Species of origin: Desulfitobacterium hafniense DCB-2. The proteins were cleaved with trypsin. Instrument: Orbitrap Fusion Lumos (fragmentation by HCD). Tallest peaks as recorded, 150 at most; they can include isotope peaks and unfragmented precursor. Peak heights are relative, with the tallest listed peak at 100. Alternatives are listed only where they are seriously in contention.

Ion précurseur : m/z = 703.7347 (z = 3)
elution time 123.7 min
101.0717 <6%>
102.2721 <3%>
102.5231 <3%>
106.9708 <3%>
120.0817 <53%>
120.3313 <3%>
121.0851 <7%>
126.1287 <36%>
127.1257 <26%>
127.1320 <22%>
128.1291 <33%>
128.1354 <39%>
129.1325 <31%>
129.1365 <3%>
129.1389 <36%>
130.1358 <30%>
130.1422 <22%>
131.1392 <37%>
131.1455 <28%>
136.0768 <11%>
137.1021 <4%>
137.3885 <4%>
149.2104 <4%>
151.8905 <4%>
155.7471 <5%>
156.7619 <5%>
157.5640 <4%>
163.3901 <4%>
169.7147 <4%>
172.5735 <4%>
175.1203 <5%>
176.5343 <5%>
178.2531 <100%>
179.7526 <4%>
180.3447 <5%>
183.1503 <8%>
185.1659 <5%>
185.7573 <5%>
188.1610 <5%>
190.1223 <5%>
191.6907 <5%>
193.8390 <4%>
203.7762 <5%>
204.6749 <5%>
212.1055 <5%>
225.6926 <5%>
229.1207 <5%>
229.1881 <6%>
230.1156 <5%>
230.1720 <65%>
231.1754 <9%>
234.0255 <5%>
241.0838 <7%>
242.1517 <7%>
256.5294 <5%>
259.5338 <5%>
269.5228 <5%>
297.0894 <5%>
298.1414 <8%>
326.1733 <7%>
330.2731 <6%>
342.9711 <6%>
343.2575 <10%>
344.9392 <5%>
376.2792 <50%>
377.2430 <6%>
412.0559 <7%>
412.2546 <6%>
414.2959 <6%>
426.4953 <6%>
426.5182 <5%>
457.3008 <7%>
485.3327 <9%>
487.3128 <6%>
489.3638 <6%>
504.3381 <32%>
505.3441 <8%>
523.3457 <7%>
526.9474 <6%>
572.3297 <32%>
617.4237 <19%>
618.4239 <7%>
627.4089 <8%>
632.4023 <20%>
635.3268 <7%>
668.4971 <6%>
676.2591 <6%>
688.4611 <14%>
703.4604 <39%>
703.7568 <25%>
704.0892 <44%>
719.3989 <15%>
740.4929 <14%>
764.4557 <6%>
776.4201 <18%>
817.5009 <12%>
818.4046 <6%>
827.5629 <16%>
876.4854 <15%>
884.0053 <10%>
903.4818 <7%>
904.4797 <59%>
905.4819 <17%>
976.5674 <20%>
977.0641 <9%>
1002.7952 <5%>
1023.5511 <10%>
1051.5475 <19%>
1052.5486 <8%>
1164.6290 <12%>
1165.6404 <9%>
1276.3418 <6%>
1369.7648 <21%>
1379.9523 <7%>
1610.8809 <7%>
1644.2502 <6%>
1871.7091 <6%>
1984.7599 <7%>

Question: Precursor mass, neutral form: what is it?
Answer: 2108.182 Da, found by subtracting 1.00728 from the m/z and multiplying the difference by 3.

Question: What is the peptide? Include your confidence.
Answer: (tmt)-VGADFGQFLQEALQK(tmt), probability 99%

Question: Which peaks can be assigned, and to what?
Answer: immonium Q at 101.0717, immonium F at 120.0817, immonium F 13C at 121.0851, reporter ion at 126.1287, reporter ion at 127.1257, reporter ion at 127.1320, reporter ion at 128.1291, reporter ion at 128.1354, reporter ion at 129.1325, reporter ion at 129.1365, reporter ion at 129.1389, reporter ion at 130.1358, reporter ion at 130.1422, reporter ion at 131.1392, reporter ion at 131.1455, intact tag at 230.1720, intact tag 13C at 231.1754, y1 at 376.2792, b3 at 457.3008, y2-NH3 at 487.3128, y2 at 504.3381, y2 13C at 505.3441, b4 at 572.3297, y3 at 617.4237, y3 13C at 618.4239, y4 at 688.4611, b5 at 719.3989, b6 at 776.4201, y5 at 817.5009, a7 at 876.4854, b7 at 904.4797, b7 13C at 905.4819, a8 at 1023.5511, b8 at 1051.5475, b8 13C at 1052.5486, b9 at 1164.6290, b9 13C at 1165.6404

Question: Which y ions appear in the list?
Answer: y1, y2, y3, y4 and y5.

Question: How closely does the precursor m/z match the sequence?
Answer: That is an error of +7.1 ppm, since the calculated m/z is 703.7297.

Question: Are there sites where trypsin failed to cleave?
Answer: Missed cleavages: none.

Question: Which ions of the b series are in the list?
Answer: b3, b4, b5, b6, b7, b8 and b9.